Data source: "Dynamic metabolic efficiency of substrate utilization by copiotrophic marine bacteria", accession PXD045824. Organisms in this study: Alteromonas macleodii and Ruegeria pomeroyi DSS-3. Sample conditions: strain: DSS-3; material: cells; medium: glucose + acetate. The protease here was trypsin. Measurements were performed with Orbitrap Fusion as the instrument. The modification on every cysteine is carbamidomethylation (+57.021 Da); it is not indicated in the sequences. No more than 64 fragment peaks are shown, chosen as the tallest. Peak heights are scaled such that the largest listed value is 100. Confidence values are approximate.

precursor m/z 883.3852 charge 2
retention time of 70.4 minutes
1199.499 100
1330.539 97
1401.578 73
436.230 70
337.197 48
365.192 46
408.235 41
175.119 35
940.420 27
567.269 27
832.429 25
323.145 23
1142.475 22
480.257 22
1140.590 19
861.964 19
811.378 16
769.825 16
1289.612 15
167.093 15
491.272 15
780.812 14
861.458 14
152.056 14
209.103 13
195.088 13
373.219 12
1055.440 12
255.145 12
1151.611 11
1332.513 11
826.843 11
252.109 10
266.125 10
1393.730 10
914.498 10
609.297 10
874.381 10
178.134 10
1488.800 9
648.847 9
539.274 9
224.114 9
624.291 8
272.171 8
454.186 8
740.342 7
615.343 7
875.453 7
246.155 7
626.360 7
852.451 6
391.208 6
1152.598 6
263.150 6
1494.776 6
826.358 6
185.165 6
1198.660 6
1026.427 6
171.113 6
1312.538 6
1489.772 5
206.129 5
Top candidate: LGGHAMGSDEAMESFAR, 99%
Modified residues: none; Calculated mass: 1764.7560 Da; Bond coverage: 15 of 16; Protein match: Acetylglutamate kinase (argB, Q5LW17); Species: Ruegeria pomeroyi; Neutral mass: 1764.756 Da
Fragment assignments: 175.119 = y1 | 246.155 = y2 | 480.257 = y4 | 609.297 = y5 | 740.342 = y6 | 811.378 = y7 | 940.420 = y8 | 1055.440 = y9 | 1142.475 = y10 | 1199.499 = y11 | 1330.539 = y12 | 1401.578 = y13 | 769.825 = y14++ | 826.843 = y16++ | 171.113 = b2 | 365.192 = b4 | 436.230 = b5 | 567.269 = b6 | 624.291 = b7 | 826.358 = b9 | 1026.427 = b11 | 1312.538 = y12-H2O | 337.197 = a4 | 408.235 = a5 | 539.274 = a6 | 874.381 = prec-H2O++ | 167.093 = internal GH-CO | 195.088 = internal GH | 209.103 = internal HA | 252.109 = internal GGH | 266.125 = internal GHA | 323.145 = internal GGHA